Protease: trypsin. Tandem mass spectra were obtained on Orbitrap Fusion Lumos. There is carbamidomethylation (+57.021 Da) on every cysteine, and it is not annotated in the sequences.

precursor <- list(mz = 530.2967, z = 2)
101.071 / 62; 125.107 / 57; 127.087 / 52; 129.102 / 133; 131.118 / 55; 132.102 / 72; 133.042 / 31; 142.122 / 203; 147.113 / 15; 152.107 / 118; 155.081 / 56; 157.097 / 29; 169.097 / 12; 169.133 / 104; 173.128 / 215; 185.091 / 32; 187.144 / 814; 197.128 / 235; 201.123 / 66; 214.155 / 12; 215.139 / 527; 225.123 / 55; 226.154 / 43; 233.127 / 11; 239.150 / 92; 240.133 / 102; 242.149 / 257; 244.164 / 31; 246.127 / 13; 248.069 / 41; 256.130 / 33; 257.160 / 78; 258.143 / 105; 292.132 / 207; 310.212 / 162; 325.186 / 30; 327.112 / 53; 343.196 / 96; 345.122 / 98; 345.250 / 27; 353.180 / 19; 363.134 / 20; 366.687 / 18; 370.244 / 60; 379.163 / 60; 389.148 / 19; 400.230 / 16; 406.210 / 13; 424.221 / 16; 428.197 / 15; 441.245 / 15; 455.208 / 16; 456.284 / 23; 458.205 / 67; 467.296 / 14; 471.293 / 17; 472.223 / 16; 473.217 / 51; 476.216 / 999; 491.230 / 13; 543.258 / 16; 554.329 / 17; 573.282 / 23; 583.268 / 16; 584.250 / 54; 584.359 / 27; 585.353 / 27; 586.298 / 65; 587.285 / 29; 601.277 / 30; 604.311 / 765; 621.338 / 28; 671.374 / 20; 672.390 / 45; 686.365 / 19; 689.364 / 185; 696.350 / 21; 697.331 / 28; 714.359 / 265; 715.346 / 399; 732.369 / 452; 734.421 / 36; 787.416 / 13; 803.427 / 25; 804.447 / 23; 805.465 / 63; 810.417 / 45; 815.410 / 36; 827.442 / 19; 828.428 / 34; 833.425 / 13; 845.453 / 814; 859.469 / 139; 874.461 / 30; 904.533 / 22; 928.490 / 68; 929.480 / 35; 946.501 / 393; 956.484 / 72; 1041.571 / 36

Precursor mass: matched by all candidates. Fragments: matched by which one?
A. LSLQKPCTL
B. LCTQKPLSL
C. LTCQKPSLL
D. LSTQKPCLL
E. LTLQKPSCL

Choice E, LTLQKPSCL. Matched b and y ions stand at 6 for A, 3 for B, 6 for C, 6 for D and 12 for E.

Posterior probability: 0.99
Labelled peaks: 101.071 Imm-Q, 132.102 y1, 133.042 Imm-C(cam), 157.097 int. PS-CO, 185.091 int. PS, 187.144 a2, 197.128 b2-H2O, 214.155 int. LQ-CO, 215.139 b2, 226.154 int. KP, 242.149 int. LQ, 248.069 int. SC, 257.160 int. QK, 292.132 y2, 310.212 b3-H2O, 325.186 int. TLQ-H2O, 327.112 int. PSC-H2O, 343.196 int. TLQ, 345.122 int. PSC, 366.687 y6 2+, 370.244 int. LQK, 379.163 y3, 441.245 int. QKPS, 456.284 b4, 458.205 y4-H2O, 467.296 int. LQKP, 471.293 int. TLQK, 473.217 int. KPSC, 476.216 y4, 586.298 y5-H2O, 587.285 y5-NH3, 604.311 y5, 714.359 y6-H2O, 715.346 y6-NH3, 732.369 y6, 827.442 y7-H2O, 828.428 y7-NH3, 845.453 y7, 928.490 b8, 929.480 y8-NH3, 946.501 y8